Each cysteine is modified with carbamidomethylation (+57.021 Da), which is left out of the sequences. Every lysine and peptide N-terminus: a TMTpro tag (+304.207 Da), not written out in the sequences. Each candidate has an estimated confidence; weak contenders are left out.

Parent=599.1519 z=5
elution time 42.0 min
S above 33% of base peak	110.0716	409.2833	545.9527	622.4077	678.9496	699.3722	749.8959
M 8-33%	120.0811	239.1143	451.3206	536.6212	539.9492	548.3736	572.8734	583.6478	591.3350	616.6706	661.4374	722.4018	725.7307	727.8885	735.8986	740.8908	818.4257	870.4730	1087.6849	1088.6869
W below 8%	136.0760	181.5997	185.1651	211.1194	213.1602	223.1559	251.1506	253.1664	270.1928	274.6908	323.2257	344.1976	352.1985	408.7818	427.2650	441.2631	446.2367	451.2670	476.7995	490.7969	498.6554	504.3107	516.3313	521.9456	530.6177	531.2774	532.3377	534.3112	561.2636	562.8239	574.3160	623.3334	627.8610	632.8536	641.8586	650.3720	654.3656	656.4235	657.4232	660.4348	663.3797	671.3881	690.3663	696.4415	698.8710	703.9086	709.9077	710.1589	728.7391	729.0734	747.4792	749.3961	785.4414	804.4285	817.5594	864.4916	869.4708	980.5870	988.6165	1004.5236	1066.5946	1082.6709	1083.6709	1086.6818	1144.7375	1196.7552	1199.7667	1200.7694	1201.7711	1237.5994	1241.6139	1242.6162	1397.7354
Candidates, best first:
- RGYSLVSGGTDTHLVLVDLRPK (high)
Elemental formula: C121[13C]14H225N33[15N]4O38
Precursor mass error: +2.3 ppm
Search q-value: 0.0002
Protein's organism: Mus musculus
Marked peaks: {"451.3206": "y1 +K", "548.3736": "y2 +P", "274.6908": "y2^2", "817.5594": "y4 +LR", "409.2833": "y4^2", "516.3313": "y6^2 +VD", "1144.7375": "y7 +L", "572.8734": "y7^2", "622.4077": "y8^2 +V", "678.9496": "y9^2 +L", "747.4792": "y10^2 +H", "498.6554": "y10^3", "532.3377": "y11^3 +T", "671.3881": "y16^3", "441.2631": "b5^2", "980.5870": "b6 +V", "490.7969": "b6^2", "534.3112": "b7^2 +S", "562.8239": "b8^2 +G", "591.3350": "b9^2 +G", "641.8586": "b10^2 +T", "1397.7354": "b11 +D", "699.3722": "b11^2", "749.8959": "b12^2 +T", "818.4257": "b13^2 +H", "545.9527": "b13^3", "583.6478": "b14^3 +L", "616.6706": "b15^3 +V", "654.3656": "b16^3 +L", "725.7307": "b18^3 +VD", "864.4916": "b5-17", "632.8536": "b10-18^2", "690.3663": "b11-18^2", "740.8908": "b12-18^2", "185.1651": "int LV-28", "211.1194": "int TH-28", "213.1602": "int LV", "223.1559": "int HL-28", "239.1143": "int TH", "251.1506": "int HL", "270.1928": "int LR", "352.1985": "int THL", "451.2670": "int THLV", "110.0716": "H immonium", "136.0760": "Y immonium"}

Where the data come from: The sample derives from Mus musculus. Experimental condition: multiplex: pooled TMTpro-16plex channels of mixed experimental conditions. Protein cleavage by trypsin. For these measurements the instrument was Orbitrap Eclipse and fragmentation was done by HCD.